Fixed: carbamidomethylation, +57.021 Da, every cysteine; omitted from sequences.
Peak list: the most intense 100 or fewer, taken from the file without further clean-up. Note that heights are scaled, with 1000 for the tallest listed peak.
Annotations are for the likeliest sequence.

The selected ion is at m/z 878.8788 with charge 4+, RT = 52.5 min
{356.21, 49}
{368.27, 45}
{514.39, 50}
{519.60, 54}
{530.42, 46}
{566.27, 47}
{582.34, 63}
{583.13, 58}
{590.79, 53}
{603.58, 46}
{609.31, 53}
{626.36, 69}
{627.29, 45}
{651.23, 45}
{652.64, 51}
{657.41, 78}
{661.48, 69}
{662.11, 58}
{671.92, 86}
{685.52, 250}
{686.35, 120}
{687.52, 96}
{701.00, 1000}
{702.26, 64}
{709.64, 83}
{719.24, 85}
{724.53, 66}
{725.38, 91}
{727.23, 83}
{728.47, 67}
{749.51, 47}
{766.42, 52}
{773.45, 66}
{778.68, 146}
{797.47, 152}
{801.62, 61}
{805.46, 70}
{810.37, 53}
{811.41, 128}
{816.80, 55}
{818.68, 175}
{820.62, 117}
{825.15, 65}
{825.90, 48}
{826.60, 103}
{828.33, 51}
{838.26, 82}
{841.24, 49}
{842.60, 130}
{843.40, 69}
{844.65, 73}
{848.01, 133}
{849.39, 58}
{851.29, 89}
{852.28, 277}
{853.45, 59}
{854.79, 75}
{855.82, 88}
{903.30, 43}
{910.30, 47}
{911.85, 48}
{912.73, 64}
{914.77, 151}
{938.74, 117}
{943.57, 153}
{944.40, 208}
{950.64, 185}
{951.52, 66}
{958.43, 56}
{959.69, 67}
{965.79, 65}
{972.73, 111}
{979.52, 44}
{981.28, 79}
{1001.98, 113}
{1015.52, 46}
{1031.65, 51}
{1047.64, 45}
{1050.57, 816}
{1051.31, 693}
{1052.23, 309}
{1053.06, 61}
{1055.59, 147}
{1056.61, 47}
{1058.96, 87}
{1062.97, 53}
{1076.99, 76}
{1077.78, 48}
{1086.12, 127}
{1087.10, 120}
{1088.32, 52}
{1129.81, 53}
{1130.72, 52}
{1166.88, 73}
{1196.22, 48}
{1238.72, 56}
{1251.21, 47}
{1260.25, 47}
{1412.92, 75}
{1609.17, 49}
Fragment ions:
y17++: 914.77
y18++: 958.43
y19++: 1001.98
y20++: 1050.57
y21++: 1086.12
b6+: 685.52
b9+: 950.64
b17++: 842.60
b20++: 979.52
y6-H2O+: 805.46
y20+++ or y12++: 701.00
b6+ isotope: 686.35
b9+ isotope: 951.52
First choice: SPVQCLPPASSGCAPSSGGCGPSSEGGCFLNHHR at M+1 [55%] or SPVQ[Deamidated]CLPPASSGCAPSSGGCGPSSEGGCFLNHHR [25%] or anything else [20%]
Observed mass: 3511.486 Da (M+1 peak)

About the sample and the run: Sample origin: Homo sapiens. Experimental condition: strain: 38HK (HPV38 E6/E7-transformed keratinocytes); material: nuclear protein extract; extract: tandem affinity purification (IgG then calmodulin). The digesting enzyme was trypsin. The instrument in this experiment was LTQ Orbitrap Elite; ions were fragmented by CID. Fragment masses are of low resolution, good to about 0.5 m/z.